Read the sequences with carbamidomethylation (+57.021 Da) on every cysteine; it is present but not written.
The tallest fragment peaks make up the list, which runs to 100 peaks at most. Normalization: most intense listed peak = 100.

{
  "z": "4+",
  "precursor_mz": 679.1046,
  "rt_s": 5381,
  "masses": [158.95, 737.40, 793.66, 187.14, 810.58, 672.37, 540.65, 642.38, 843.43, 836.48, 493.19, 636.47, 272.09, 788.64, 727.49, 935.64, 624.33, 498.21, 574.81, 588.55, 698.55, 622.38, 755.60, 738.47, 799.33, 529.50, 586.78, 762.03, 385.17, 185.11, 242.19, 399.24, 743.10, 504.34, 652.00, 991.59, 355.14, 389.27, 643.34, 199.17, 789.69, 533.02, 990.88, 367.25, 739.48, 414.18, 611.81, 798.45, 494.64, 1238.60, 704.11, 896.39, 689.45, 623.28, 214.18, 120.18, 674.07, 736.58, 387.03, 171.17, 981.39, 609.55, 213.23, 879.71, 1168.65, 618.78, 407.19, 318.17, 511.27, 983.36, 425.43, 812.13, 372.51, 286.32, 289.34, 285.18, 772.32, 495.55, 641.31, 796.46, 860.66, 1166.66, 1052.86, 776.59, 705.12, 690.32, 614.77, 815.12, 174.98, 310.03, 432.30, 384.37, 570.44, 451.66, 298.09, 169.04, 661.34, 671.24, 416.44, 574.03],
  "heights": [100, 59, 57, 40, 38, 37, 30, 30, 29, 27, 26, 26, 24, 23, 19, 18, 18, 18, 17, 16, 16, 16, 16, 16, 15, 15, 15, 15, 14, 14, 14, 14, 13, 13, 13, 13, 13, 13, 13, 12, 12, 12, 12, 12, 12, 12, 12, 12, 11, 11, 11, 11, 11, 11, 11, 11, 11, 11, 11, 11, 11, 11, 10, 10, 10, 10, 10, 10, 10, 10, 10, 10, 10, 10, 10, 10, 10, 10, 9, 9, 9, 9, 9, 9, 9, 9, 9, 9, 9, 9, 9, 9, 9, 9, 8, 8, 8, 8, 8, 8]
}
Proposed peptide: SVMADVLQNAVNEANQQIVTDKGLR
Probability correct: 99%
Other candidates: none
Modified residues: none
Molecular formula: C113H193N35O40S
Theoretical neutral mass: 2712.3865 Da
Precursor mass error: +1.0 ppm
Bonds covered: 11 of 24
Protein match: Trigger factor (tig, A9W5F4)
Location: 61-85
Fragment ions:
ion	m/z
b2	187.14
b3	318.17
b4	389.27
b5	504.34
y5	588.55
y12^2	672.37
y6	689.45
y13^2	736.58
y7	788.64
y7 13C	789.69
y14^2	793.66
y17^2	935.64

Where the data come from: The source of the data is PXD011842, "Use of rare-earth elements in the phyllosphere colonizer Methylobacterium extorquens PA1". The sample was taken from Methylorubrum extorquens PA1. Conditions of this sample: strain: PA1; material: bacterial cells. Enzyme used for proteolysis: trypsin. Mass spectrometer: Orbitrap Fusion. Fragmentation method: HCD. Fragment tolerance: 0.5 m/z.